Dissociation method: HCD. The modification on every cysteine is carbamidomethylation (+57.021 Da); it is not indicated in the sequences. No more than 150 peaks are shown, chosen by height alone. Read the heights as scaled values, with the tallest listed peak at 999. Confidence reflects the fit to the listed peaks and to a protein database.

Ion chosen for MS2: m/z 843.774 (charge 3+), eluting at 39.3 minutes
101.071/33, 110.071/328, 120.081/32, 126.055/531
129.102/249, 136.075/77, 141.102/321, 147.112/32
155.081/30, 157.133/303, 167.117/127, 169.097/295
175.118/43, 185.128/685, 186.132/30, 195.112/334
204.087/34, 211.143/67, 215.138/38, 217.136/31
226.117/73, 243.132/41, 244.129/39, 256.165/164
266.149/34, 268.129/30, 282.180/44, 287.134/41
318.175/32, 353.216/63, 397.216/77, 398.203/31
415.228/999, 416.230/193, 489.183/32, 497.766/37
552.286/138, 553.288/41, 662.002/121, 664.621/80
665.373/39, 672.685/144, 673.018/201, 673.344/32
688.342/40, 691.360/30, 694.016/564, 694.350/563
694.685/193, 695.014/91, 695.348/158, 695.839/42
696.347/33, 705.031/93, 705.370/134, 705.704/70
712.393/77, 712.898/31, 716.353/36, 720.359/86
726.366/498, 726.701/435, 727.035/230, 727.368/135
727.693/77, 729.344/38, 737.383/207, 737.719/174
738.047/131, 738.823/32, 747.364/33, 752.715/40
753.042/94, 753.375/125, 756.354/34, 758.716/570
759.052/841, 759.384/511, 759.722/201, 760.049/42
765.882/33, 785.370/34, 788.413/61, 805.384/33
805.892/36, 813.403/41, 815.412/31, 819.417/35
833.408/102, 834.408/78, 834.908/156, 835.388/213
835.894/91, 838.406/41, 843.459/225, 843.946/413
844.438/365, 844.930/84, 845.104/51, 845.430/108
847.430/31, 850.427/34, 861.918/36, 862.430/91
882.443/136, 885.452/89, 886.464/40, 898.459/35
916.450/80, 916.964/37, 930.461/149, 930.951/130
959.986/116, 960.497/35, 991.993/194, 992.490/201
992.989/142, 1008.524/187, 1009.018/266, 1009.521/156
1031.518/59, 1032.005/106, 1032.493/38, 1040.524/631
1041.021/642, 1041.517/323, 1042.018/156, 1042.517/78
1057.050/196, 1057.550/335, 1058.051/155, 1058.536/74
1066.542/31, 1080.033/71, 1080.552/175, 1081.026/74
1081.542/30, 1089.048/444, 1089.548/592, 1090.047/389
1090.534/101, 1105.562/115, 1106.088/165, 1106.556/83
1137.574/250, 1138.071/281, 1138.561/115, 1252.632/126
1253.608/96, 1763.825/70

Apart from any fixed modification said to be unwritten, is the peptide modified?
Yes - oxidation on M10.

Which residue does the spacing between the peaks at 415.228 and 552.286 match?
The spacing of 137.058 matches histidine (H), whose residue mass is 137.059.

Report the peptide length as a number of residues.
24 amino acid residues.

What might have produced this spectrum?
* LAAPPPPVLM(+15.99)HHGESSQVLHPGNK, secure, 99%

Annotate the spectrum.
ion	m/z
immonium Q	101.071
immonium H	110.071
y1-H2O	129.102
y1	147.112
a2	157.133
b2-H2O	167.117
b2	185.128
b2 M+1	186.132
y2-NH3	244.129
b3	256.165
int APP	266.149
y3	318.175
b4	353.216
y4-H2O	397.216
y4-NH3	398.203
y4	415.228
y4 M+1	416.230
y5	552.286
y5 M+1	553.288
y6	665.373
int PPVLM(+15.99)H	691.360
y21^3+	758.716
y21^3+ M+1	759.052
y21^3+ M+2	759.384
y21^3+ M+3	759.722
b16^2+	819.417
y18^2+	991.993
y18^2+ M+1	992.490
y18^2+ M+2	992.989
y19-CH4SO^2+	1008.524
y19-CH4SO^2+ M+1	1009.018
y19-CH4SO^2+ M+2	1009.521
y19-H2O^2+	1031.518
y19-NH3^2+	1032.005
y19^2+	1040.524
y19^2+ M+1	1041.021
y19^2+ M+2	1041.517
y19^2+ M+3	1042.018
y20-CH4SO^2+	1057.050
y20-CH4SO^2+ M+1	1057.550
y20-CH4SO^2+ M+2	1058.051
y20-H2O^2+	1080.033
y20^2+	1089.048
y20^2+ M+1	1089.548
y20^2+ M+2	1090.047
y21^2+	1137.574
y21^2+ M+1	1138.071
y12	1252.632